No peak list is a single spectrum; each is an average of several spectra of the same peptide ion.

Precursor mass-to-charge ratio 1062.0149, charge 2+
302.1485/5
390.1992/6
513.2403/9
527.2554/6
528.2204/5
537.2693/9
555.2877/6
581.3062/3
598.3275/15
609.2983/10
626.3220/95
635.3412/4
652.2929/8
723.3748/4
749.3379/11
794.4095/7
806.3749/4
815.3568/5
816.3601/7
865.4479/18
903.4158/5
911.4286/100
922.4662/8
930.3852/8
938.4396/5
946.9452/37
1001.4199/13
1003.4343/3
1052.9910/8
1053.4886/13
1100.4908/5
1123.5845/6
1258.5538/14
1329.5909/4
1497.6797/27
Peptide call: MVAPNLPAAGTVADYDFSQR, probability 0.99
Chemical formula: C93H143N25O30S
Calculated monoisotopic mass: 2122.0153 Da
Share of listed intensity explained: 90%
Bond coverage: 15 of 19
Order not shown by the fragments: M1-V2, P4-N5, S18-R20
Ions assigned: b3 (302.1485), y3 (390.1992), b5 (513.2403), y4 (537.2693), a6 (598.3275), b6-17 (609.2983), b6 (626.3220), y5 (652.2929), b7 (723.3748), y14^2 (749.3379), b8 (794.4095), y6 (815.3568), b9 (865.4479), y17^2 (911.4286), b10 (922.4662), y7 (930.3852), y18-17^2 (938.4396), y18^2 (946.9452), y8 (1001.4199), precursor-18^2 (1052.9910), precursor-17^2 (1053.4886), y9 (1100.4908), y11 (1258.5538), y12 (1329.5909), y14 (1497.6797)

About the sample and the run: Biological source: Zea mays. Fragmentation technique: CID.